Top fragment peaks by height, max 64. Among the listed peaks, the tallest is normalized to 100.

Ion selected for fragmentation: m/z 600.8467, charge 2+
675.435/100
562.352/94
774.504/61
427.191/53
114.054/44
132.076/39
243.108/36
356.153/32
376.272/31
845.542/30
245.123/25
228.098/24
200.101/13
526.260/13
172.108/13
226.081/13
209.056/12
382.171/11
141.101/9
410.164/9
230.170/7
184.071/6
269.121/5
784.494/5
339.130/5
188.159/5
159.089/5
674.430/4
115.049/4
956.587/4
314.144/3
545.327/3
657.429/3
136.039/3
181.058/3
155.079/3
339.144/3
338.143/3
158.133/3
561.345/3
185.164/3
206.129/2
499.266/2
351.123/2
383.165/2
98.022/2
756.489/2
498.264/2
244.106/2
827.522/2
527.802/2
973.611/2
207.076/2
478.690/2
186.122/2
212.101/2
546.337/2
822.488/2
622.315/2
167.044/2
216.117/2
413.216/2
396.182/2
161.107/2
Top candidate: (ac)-ANQAVIWK(tmt) (0.99)
Mods: acetylation on the N-terminus and a TMT 6/10/11-plex tag on K8; Molecular formula: C53[13C]4H90N13[15N]O14; Error: -6.4 ppm; Matched intensity: 73%; Bonds covered: 7 of 7; Protein match: NADPH dependent alkenal/alkenone reductase (HaLaN_08392, A0A699YTU6); Protein positions: 2-9; Precursor neutral mass: 1199.679 Da; Stretches of unproven order: none
What each peak is: b1+ at 114.054, imm(W) at 159.089, a2+ at 200.101, b2+ at 228.098, intact tag at 230.170, int(NQ) at 243.108, int(NQA) at 314.144, b3-H2O+ at 338.143, b3-NH3+ at 339.130, b3+ at 356.153, y1+ at 376.272, b4-NH3+ at 410.164, b4+ at 427.191, a5+ at 498.264, b5+ at 526.260, y2-NH3+ at 545.327, y2+ at 562.352, b6-NH3+ at 622.315, y3-H2O+ at 657.429, y3+ at 675.435, y4-H2O+ at 756.489, y4+ at 774.504, y5+ at 845.542, y6+ at 973.611

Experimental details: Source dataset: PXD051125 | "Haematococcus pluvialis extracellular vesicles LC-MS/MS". EVs isolated from culture medium; proteins extracted with an exosome protein kit, reduced with DTT, alkylated with iodoacetamide, trypsin digested, C18 desalted, TMT labelled, HPLC fractionated, LC-MS/MS, MaxQuant. Recorded for this sample: organism: Haematococcus pluvialis; material: extracellular vesicles from culture medium; treatment: high light (350 µmol/m2/s) and sodium acetate (45 mM) stress; extract: exosome protein extraction kit, tryptic peptides; method: TMT labelling, HPLC fractionation, LC-MS/MS. The enzyme used for digestion was trypsin.